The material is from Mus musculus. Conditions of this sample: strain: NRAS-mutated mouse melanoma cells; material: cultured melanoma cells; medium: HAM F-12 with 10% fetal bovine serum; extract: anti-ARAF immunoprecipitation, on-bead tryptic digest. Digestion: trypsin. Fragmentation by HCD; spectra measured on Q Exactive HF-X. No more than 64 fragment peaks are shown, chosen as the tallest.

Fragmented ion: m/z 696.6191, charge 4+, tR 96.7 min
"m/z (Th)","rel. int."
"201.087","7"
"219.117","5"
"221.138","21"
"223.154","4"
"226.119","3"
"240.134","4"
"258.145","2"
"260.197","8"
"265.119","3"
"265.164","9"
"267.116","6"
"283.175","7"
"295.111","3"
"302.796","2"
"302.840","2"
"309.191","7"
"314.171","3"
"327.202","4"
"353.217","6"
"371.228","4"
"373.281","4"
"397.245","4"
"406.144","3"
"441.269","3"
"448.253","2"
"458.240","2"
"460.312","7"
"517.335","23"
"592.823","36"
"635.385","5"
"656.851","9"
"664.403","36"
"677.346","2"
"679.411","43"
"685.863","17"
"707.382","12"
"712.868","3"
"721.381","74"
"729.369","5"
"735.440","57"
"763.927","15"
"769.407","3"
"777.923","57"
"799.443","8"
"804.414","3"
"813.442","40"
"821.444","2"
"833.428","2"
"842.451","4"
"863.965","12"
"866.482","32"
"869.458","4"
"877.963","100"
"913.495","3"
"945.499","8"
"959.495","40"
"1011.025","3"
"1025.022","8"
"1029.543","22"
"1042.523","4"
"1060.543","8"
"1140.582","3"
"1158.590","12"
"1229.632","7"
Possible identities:
* RELVTNRTVDWALAEYMAFGSLLK - 0.99
Elemental formula: C126H199N33O36S
Calculated mass: 2782.4476 Da
Precursor mass error: -0.1 ppm
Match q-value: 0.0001
Stretches of unproven order: R1-D10, L23-K24
Peak annotations: b15 2+ at 877.963 | b12 2+ at 721.381 | y7 at 735.440 | b13 2+ at 777.923 | b14 2+ at 813.442 | b16 2+ at 959.495 | b10 2+ at 592.823 | y6 at 664.403 | y8 at 866.482 | y5 at 517.335 | y9 at 1029.543 | b11 2+ at 685.863 | y13 2+ at 707.382 | y10 at 1158.590 | b18 2+ at 1060.543 | b17 2+ at 1025.022 | y2 at 260.197 | y4 at 460.312 | y11 at 1229.632 | int AE at 201.087 | int YM-CO at 267.116 | int GSLL at 371.228 | y3 at 373.281 | int GSL-H2O at 240.134 | b12-NH3 2+ at 712.868 | int YM at 295.111 | int LAE at 314.171 | y10-H2O at 1140.582 | b13-NH3 2+ at 769.407 | int GSL at 258.145 | b11-NH3 2+ at 677.346